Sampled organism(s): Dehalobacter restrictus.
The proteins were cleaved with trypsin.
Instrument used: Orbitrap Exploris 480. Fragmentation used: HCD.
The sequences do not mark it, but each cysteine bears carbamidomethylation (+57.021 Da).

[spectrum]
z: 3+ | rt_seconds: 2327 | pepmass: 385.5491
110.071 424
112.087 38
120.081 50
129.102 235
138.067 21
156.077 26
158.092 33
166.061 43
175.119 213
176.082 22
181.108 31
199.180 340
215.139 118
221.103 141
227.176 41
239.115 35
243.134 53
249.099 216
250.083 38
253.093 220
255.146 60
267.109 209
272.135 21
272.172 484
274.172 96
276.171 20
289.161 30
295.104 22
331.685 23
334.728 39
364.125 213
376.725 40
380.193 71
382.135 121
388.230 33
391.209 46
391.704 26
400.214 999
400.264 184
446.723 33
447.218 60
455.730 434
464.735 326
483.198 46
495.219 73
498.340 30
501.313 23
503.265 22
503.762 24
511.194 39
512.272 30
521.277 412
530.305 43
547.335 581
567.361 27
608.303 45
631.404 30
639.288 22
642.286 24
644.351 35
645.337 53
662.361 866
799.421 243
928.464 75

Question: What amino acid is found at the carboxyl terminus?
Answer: R (arginine).

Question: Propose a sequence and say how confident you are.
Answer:
* IIEHDFKPR (prob. 99%)

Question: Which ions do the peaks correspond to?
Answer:
- y1, 175.119
- y2, 272.172
- y3, 400.264
- y4, 547.335
- y4^2+, 274.172
- y5, 662.361
- y5^2+, 331.685
- y6, 799.421
- y6^2+, 400.214
- y7, 928.464
- y7^2+, 464.735
- y8^2+, 521.277
- b2, 227.176
- b5, 608.303
- y1-NH3, 158.092
- y2-NH3, 255.146
- y4-NH3, 530.305
- y5-H2O, 644.351
- y5-NH3, 645.337
- y6-H2O^2+, 391.209
- y6-NH3^2+, 391.704
- y7-H2O^2+, 455.730
- y8-H2O^2+, 512.272
- a2, 199.180
- IE-CO internal, 215.139
- EH-CO internal, 239.115
- IE internal, 243.134
- EH-H2O internal, 249.099
- HD internal, 253.093
- EH internal, 267.109
- FK internal, 276.171
- EHD-H2O internal, 364.125
- IEH internal, 380.193
- EHD internal, 382.135
- IEHD internal, 495.219
- H immonium, 110.071
- R-NH3 immonium, 112.087
- F immonium, 120.081

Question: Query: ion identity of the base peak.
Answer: The peak at m/z 400.214 is assigned to y6^2+, which represents the last 6 residues (HDFKPR), charge 2+.

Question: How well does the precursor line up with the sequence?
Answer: Referenced to the computed m/z of 385.5487, the error is +0.9 ppm.